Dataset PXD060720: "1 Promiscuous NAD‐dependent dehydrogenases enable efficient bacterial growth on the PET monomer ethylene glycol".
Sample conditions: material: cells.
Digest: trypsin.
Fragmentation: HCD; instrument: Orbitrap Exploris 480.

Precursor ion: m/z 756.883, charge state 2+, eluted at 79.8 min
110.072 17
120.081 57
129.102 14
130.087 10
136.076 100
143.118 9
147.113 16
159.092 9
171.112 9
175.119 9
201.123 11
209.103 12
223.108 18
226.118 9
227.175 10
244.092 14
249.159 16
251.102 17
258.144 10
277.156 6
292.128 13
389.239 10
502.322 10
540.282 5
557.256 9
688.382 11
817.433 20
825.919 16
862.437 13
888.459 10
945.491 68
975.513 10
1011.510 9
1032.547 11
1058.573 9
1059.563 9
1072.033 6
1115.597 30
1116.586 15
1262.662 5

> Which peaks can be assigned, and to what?
y1 147.113
y3 389.239
y4 502.322
y6 688.382
y7 817.433
y8 888.459
y9 945.491
y10 1058.573
y11 1115.597
y12 1262.662
b2 251.102
y1-H2O 129.102
y1-NH3 130.087
y2-H2O 258.144
a2 223.108
int GL-CO 143.118
int GL 171.112
int LL 227.175
int SFG 292.128
Imm-F 120.081
Imm-Y 136.076

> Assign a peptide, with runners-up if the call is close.
- YSFGLGAEADLLEK | very strong, 99%

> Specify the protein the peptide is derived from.
3-isopropylmalate dehydrogenase (leuB, A1AZ60), residues 320 to 333.

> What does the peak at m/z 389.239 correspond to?
m/z 389.239 is labelled y3, which refers to the last 3 residues (LEK), charge 1+.